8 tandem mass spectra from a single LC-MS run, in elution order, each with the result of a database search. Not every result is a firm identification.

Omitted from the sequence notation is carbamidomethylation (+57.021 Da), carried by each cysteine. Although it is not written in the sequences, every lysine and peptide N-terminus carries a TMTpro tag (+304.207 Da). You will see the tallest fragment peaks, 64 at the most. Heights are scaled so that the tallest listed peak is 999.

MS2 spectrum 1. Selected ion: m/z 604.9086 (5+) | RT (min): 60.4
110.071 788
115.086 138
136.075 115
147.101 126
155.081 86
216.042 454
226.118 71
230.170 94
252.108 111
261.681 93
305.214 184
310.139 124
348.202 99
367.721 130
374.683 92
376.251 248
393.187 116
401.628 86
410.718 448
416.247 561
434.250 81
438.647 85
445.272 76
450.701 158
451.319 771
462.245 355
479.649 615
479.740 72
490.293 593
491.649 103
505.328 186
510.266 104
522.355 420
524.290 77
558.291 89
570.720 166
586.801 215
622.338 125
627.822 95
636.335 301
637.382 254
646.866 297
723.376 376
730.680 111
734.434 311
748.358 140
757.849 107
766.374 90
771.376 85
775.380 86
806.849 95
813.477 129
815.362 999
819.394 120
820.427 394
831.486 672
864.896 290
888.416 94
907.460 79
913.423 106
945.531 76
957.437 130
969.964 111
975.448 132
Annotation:
110.071 → imm H
136.075 → imm Y
216.042 → imm Y(ph)
226.118 → internal PQ
252.108 → internal HN
261.681 → y2++
305.214 → tag ion
310.139 → internal PPD
348.202 → internal PLH
367.721 → y4++
376.251 → b1
416.247 → y5++
451.319 → y1
462.245 → internal PLHN
490.293 → b2
505.328 → y2-NH3
522.355 → y2
558.291 → b7++
586.801 → b8++
627.822 → b9-NH3++
636.335 → b9++
637.382 → y3
646.866 → y9++
730.680 → b16+++
734.434 → y4
757.849 → b10++
806.849 → b11-NH3++
813.477 → y5-H2O
815.362 → b11++
831.486 → y5
864.896 → b12++
913.423 → b13++
945.531 → y6
969.964 → b14++
Call: ANPQERDGVY[+79.9663]DVPLHNPPDAK
P(correct): 0.99
Other candidates: none found
PTMs: phosphorylation on Y10; Protein's organism: Homo sapiens

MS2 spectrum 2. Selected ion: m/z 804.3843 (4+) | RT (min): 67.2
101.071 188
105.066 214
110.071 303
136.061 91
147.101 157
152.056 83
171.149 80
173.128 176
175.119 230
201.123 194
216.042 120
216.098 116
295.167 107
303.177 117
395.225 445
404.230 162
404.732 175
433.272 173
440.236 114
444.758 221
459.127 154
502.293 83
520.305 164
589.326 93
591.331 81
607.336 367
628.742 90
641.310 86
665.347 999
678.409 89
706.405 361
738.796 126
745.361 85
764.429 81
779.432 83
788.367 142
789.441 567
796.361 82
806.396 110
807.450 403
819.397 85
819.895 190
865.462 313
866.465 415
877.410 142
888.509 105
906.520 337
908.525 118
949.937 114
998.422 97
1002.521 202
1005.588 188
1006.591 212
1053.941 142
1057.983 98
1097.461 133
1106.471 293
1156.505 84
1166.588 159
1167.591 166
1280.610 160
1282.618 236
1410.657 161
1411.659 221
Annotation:
101.071 → imm Q
110.071 → imm H
173.128 → internal VT-CO
175.119 → y1
201.123 → internal VT
216.042 → imm Y(ph)
216.098 → internal SQ
303.177 → y2
433.272 → b1
440.236 → y3
459.127 → internal SQY[+79.9663]
502.293 → b2-H2O
520.305 → b2
589.326 → b3-H2O
607.336 → b3
665.347 → y5
678.409 → a4
706.405 → b4
789.441 → b5-H2O
807.450 → b5
865.462 → y7
888.509 → b6-H2O
906.520 → b6
1002.521 → y8
1005.588 → b7
1006.591 → b7 isotope
1280.610 → y10
Call: QSSVTVVSQY[+79.9663]DNLEDYHSLPQHQR
P(correct): 0.80
Other candidates: QSSVTVVSQYDNLEDY[+79.9663]HSLPQHQR (confidence 0.10); QSSVTVVS[+79.9663]QYDNLEDYHSLPQHQR (confidence 0.10)
Protein's organism: Homo sapiens

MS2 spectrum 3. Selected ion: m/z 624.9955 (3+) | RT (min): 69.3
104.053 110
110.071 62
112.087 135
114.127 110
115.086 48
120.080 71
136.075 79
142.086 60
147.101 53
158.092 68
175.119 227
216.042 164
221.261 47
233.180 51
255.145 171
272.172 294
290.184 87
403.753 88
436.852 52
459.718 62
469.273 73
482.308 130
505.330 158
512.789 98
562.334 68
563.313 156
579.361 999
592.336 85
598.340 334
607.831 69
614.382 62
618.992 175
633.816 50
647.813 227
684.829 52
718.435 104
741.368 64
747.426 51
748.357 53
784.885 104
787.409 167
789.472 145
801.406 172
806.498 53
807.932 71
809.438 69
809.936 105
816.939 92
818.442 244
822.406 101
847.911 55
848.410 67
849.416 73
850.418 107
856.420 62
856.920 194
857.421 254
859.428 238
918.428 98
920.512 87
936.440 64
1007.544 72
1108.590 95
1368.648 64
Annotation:
104.053 → imm M
112.087 → imm R-NH3
136.075 → imm Y
158.092 → y1-NH3
175.119 → y1
216.042 → imm Y(ph)
255.145 → y2-NH3
272.172 → y2
290.184 → y5++
403.753 → y7++
469.273 → y8++
482.308 → y4
505.330 → b2
512.789 → y9++
562.334 → y5-NH3
563.313 → y10++
579.361 → y5
592.336 → precursor-H3PO4+++
618.992 → precursor-H2O+++
647.813 → b8++
684.829 → y11++
718.435 → y6-NH3
741.368 → y12++
748.357 → b3
789.472 → y7-NH3
801.406 → b11++
806.498 → y7
918.428 → b5-H2O
920.512 → y8-NH3
936.440 → b5
1007.544 → y9-NH3
1108.590 → y10-NH3
1368.648 → y11
Call: SLY[+79.9663]TSMARPPLPR
P(correct): 0.99
Other candidates: none found
PTMs: phosphorylation on Y3; Protein's organism: Homo sapiens

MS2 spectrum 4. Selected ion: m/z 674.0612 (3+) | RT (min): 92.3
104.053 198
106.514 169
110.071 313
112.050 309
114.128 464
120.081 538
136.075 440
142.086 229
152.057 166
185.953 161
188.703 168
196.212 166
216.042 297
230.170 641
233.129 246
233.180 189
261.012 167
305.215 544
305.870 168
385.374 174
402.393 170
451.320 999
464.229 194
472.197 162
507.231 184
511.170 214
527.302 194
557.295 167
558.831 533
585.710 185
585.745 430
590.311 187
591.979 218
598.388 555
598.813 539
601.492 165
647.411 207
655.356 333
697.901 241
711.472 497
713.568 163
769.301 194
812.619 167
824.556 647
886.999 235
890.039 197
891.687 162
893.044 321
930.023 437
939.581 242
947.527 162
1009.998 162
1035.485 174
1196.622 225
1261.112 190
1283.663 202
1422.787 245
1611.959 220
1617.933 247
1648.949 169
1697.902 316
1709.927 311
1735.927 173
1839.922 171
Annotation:
120.081 → imm F
136.075 → imm Y
216.042 → imm Y(ph)
305.215 → tag ion
451.320 → y1
598.388 → y2
598.813 → b4++
655.356 → b5++
711.472 → y3
824.556 → y4
939.581 → y5
1196.622 → b4
1283.663 → y7
1422.787 → b6
Call: KTY[+79.9663]DLLFK
P(correct): 0.99
Other candidates: none found
PTMs: phosphorylation on Y3; Protein's organism: Homo sapiens

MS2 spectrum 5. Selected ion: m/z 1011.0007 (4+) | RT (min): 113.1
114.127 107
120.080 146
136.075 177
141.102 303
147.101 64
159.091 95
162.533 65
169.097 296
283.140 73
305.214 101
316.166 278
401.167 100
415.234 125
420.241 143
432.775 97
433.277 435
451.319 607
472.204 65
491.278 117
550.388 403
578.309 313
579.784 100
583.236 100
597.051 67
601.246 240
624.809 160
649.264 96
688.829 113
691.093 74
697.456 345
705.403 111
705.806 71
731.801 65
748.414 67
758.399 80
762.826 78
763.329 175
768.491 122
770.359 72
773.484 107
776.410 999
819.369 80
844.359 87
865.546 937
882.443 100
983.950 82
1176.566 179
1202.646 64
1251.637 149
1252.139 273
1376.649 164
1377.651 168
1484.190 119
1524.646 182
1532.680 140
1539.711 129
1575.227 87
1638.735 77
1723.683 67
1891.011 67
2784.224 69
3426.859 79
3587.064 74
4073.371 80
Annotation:
120.080 → imm F
136.075 → imm Y
141.102 → internal PA-CO
169.097 → internal PA
283.140 → internal PAN
305.214 → tag ion
316.166 → internal PAF
401.167 → internal PSTD
415.234 → internal PAFV
420.241 → b1
433.277 → y5++
451.319 → y1
472.204 → internal PSTDA
491.278 → b2
550.388 → y2
578.309 → b3
601.246 → internal PSTDAE
697.456 → y3
748.414 → a5
758.399 → b5-H2O
768.491 → y4
776.410 → b5
865.546 → y5
1176.566 → b9
1202.646 → y20-H3PO4++
1251.637 → y20++
1252.139 → y20++ isotope
1376.649 → b11
1377.651 → b11 isotope
1539.711 → b12
Call: DASPTPSTDAEYPANGS[+79.9663]GADRIYDLNIPAFVK
P(correct): 0.45
Other candidates: DASPTPSTDAEYPANGSGADRIY[+79.9663]DLNIPAFVK (confidence 0.45)
Protein's organism: Homo sapiens

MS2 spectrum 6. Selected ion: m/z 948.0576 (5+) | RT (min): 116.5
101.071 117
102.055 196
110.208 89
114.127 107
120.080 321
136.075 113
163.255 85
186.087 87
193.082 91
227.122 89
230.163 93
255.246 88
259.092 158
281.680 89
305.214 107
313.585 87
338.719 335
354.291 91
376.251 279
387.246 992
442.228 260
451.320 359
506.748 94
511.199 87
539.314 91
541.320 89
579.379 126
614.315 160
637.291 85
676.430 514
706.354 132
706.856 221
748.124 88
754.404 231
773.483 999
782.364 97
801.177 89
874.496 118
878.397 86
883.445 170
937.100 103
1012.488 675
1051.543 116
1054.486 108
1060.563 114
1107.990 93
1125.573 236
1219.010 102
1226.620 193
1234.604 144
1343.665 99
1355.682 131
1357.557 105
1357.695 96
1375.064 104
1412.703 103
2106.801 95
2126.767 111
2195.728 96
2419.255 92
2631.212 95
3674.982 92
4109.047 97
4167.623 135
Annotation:
101.071 → imm Q
102.055 → imm E
120.080 → imm F
136.075 → imm Y
281.680 → y2-NH3++
305.214 → tag ion
338.719 → y3++
387.246 → y4++
451.320 → y1
579.379 → y2
676.430 → y3
773.483 → y4
Call: FLSTY[+79.9663]DGAETLCLEDIYTENVLEVWADVGM[+15.9949]AGPPQK
P(correct): 0.45
Other candidates: FLSTYDGAETLCLEDIY[+79.9663]TENVLEVWADVGM[+15.9949]AGPPQK (confidence 0.05)

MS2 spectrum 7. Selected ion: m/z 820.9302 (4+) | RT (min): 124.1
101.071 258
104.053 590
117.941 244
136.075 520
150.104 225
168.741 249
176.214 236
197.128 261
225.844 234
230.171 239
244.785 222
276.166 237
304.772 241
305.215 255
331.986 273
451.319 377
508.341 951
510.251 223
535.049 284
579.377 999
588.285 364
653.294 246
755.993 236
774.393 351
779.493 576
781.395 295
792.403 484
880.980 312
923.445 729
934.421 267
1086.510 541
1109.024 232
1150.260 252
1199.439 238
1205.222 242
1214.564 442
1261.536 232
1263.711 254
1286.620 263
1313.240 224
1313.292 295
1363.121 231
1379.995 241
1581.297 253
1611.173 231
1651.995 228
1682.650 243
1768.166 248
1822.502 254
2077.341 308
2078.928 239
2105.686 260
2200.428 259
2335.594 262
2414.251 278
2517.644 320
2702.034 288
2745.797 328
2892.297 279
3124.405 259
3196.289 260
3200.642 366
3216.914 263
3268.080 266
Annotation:
101.071 → imm Q
104.053 → imm M
136.075 → imm Y
305.215 → tag ion
451.319 → y1
508.341 → y2
579.377 → y3
774.393 → b5-H2O
779.493 → y5
792.403 → b5
923.445 → b6
934.421 → internal KY[+79.9663]EE
1086.510 → b7
1214.564 → b8
1286.620 → b16-NH3++
Call: AEAESMYQIKY[+79.9663]EELQSLAGK
P(correct): 0.90
Other candidates: none found
PTMs: phosphorylation on Y11; Protein's organism: Homo sapiens

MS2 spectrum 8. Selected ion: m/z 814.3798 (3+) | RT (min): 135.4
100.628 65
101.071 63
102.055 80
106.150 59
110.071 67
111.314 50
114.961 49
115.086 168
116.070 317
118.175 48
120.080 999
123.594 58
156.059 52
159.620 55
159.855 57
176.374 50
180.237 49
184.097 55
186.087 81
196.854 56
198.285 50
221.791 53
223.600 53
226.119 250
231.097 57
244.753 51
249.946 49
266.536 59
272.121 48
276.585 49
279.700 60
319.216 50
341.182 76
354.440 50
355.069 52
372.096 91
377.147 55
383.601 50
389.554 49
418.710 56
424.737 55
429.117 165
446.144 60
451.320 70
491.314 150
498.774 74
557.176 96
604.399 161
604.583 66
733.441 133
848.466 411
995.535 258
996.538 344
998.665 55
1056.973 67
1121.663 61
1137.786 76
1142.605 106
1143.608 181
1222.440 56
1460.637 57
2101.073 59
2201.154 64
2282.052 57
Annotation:
101.071 → imm Q
102.055 → imm E
116.070 → y1
120.080 → imm F
226.119 → y2-H2O
341.182 → y3
429.117 → internal GQY[+79.9663]
491.314 → b2
557.176 → internal GQY[+79.9663]Q
604.399 → b3
733.441 → b4
848.466 → b5
995.535 → b6
1142.605 → b7
Call: SVLEDFFTATEGQY[+79.9663]QPQP
P(correct): 0.60
Other candidates: SVLEDFFT[+79.9663]ATEGQYQPQP (confidence 0.15); SVLEDFFTAT[+79.9663]EGQYQPQP (confidence 0.15)
Protein's organism: Homo sapiens

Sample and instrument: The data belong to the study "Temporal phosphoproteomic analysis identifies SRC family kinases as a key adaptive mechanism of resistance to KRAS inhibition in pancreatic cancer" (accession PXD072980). The sample is from Homo sapiens. Experimental condition: strain: SU.86.86; material: pancreatic cancer cells. Proteins were proteolysed with trypsin. The mass spectrometer used was Orbitrap Exploris 480, with HCD as the fragmentation method.